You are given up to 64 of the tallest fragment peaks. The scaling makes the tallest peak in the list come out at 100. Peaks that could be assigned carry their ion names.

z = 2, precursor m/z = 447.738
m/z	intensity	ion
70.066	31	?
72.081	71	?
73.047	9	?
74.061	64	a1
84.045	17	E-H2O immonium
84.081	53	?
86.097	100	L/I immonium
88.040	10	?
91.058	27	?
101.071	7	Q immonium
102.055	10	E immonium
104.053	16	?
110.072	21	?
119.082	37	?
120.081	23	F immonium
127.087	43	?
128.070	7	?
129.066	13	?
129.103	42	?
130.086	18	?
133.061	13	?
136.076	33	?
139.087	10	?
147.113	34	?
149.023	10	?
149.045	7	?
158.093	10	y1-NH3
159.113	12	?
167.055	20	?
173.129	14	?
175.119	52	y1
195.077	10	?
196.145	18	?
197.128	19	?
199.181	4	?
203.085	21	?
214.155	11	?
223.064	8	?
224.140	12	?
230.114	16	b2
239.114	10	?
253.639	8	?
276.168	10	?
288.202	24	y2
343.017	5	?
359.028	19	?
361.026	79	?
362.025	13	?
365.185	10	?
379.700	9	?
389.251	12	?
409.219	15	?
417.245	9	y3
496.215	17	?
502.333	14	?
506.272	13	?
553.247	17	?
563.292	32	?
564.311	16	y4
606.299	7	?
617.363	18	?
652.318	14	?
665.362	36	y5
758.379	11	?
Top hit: TQTFELR
Certainty: 0.98
Modifications: none
Molecular formula: C39H63N11O13
Monoisotopic mass: 893.4607 Da
Explained intensity: 28%
Backbone bonds with an ion: 5 of 6
Protein match: K Homology domain-containing protein (DPMN_174096, A0A9D4E5M6)
Protein positions: 162-168

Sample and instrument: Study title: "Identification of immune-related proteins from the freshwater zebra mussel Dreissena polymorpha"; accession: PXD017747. The sample is from Dreissena polymorpha. The protease here was trypsin. Instrument for these spectra: Q Exactive HF.